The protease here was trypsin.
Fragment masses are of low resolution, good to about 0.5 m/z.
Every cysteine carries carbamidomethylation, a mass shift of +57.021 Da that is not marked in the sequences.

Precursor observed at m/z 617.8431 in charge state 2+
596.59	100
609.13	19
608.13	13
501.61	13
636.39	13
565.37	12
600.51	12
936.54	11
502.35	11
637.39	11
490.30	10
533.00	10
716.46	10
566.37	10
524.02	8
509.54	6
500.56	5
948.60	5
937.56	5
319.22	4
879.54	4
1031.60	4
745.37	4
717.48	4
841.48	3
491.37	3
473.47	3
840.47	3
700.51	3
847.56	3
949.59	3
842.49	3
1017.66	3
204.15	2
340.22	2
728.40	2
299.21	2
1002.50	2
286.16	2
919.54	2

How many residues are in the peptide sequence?
Residues: 11.

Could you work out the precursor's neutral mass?
With 1.00728 as the proton mass, (m/z − 1.00728) × 2 = 1233.672 Da.

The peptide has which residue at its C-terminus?
Lysine (K)

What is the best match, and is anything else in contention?
  IGQGYLIK[Carbamyl]DGK - 90%

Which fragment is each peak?
y2 (204.15); y3 (319.22); y4 (490.30); y6 (716.46); y7 (879.54); y8 (936.54); y9^2 (533.00); b3 (299.21); b7 (745.37); b9 (1031.60); y8-17 (919.54); y9-18^2 (524.02); b5-17 (502.35); b7-17 (728.40); parent-18^2 (609.13); y8 M+1 (937.56)

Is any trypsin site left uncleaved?
No missed sites.

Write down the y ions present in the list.
y2, y3, y4, y6, y7, y8 and y9.

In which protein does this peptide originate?
Large ribosomal subunit protein uL3 (RPL3, P39023, Homo sapiens), residues 287 to 297 (other genes whose proteins hold it: 1).

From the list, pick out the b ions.
b3, b7 and b9.